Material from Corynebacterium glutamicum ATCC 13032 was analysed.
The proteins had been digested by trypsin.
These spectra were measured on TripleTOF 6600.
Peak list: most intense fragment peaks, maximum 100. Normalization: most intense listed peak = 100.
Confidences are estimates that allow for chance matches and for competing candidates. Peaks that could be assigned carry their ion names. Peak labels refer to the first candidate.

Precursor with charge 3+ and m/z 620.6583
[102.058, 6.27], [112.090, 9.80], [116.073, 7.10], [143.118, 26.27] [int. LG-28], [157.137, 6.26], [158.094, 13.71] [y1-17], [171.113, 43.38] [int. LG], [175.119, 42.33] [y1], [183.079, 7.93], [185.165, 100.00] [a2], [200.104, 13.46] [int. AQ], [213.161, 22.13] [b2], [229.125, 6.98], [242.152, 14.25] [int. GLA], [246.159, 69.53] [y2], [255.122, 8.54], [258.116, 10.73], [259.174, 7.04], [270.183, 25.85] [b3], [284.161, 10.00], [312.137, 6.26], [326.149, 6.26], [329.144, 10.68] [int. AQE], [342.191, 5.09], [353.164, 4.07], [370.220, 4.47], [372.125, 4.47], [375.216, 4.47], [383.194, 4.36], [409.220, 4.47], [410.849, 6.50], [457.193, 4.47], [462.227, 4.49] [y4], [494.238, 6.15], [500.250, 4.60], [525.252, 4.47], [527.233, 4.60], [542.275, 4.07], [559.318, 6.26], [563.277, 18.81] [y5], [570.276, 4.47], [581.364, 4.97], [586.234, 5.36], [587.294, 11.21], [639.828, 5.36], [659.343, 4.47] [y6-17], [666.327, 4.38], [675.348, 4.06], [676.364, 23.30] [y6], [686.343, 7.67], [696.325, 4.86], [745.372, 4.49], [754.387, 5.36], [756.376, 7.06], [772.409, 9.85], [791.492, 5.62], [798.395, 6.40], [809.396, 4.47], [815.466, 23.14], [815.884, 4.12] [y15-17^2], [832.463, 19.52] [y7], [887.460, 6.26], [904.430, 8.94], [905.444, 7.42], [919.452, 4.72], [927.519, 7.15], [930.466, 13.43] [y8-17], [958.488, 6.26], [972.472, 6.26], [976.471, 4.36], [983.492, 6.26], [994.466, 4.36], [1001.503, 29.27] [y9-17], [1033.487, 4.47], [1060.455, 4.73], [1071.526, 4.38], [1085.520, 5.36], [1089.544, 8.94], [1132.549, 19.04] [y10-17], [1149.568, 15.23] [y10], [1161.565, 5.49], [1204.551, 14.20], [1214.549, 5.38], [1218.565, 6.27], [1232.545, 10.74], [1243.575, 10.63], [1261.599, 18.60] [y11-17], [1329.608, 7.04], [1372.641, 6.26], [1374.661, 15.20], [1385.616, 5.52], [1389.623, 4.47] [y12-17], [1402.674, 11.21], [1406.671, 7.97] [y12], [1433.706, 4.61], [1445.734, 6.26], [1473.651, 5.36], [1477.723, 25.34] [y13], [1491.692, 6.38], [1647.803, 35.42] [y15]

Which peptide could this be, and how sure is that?
VLGLAQEMADRLTSEAR (prob. 99%)

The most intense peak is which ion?
The ion at m/z 185.165 is a2, corresponding to the first 2 residues (VL), charge 1+, minus CO.